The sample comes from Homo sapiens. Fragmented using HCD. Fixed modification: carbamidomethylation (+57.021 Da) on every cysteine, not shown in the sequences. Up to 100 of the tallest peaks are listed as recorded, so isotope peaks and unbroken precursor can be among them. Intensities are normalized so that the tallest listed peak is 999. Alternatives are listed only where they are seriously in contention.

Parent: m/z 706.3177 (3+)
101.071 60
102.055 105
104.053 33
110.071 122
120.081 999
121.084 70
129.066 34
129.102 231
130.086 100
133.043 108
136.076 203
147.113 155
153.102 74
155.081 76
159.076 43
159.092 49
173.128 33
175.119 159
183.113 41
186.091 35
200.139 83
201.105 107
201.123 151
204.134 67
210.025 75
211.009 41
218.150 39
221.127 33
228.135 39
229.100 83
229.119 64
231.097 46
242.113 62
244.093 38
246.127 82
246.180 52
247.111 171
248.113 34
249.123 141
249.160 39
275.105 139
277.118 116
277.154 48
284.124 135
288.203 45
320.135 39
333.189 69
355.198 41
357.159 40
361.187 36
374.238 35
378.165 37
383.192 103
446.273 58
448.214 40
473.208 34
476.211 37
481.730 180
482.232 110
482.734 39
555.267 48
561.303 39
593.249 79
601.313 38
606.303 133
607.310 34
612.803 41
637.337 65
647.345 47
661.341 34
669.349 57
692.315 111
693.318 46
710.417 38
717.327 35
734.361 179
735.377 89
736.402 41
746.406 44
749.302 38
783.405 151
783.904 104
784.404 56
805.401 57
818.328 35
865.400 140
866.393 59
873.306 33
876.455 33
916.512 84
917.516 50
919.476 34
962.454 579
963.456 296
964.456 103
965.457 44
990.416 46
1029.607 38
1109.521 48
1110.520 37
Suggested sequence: FETGDAGASATFPMQCSALR [99%]
Calculated mass: 2115.9354 Da | Mass error: -1.9 ppm | Intensity explained: 46% | Bond coverage: 10 of 19 | Observed mass: 2115.931 Da | Stretches of unproven order: F1-E2, G4-T11, S17-A18
Ions assigned:
120.081	F immonium
962.454	y8
963.456	y8 iso1
481.730	y8++
734.361	y6
175.119	y1
249.123	a2
865.400	y7
606.303	y5
277.118	b2
482.232	y8++ iso1
133.043	C(cam) immonium
102.055	E immonium
964.456	y8 iso2
121.084	F immonium iso1
101.071	Q immonium
446.273	y4
555.267	y9++
1109.521	y9
990.416	b11-H2O
288.203	y2
965.457	y8 iso3
357.159	internal PMQ
482.734	y8++ iso2
244.093	internal GDA
1110.520	y9 iso1
378.165	b3
818.328	b9-H2O
607.310	y5 iso1
104.053	M immonium